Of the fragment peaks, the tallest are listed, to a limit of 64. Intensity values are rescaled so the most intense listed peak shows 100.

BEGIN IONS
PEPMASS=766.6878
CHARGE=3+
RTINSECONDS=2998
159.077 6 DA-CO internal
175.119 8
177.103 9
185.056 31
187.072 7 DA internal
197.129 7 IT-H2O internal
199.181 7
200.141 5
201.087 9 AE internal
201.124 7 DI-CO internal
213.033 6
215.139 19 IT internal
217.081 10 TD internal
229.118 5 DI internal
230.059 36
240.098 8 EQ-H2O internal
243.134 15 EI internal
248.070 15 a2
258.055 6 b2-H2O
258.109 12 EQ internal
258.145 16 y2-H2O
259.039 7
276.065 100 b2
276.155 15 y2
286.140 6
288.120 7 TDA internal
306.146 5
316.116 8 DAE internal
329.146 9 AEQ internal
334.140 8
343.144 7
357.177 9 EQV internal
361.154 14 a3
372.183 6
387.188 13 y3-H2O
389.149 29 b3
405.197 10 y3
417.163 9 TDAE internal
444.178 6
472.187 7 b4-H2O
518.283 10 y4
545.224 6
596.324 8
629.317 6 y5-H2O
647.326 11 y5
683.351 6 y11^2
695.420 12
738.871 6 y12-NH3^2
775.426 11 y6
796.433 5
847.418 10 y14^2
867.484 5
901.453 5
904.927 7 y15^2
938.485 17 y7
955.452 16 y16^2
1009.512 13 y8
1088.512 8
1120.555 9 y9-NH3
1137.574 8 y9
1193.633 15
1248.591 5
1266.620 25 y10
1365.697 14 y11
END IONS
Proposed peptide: C[+57.0215]DITDAEQVEQAYKEIEEK
Confidence: 0.99
Lower-ranked matches: none close
Mods: carbamidomethylation on C1
Chemical formula: C96H152N24O39S
Calculated mass: 2297.0369 Da
Mass error: +2.0 ppm
Matched intensity: 71%
Source protein: 3-oxoacyl-[acyl-carrier-protein] reductase (fabG, A0ABY6I601)
Protein's organism: Streptomyces peucetius
Measured neutral mass: 2297.042 Da
Residues whose order the peaks leave open: C1-D2, A6-Q8, E18-K19

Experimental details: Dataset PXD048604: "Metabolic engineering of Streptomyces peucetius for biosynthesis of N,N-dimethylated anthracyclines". Taxon: Streptomyces peucetius subsp. caesius. The enzyme used for digestion was trypsin. The spectra come from Q Exactive HF, and fragmentation was by HCD.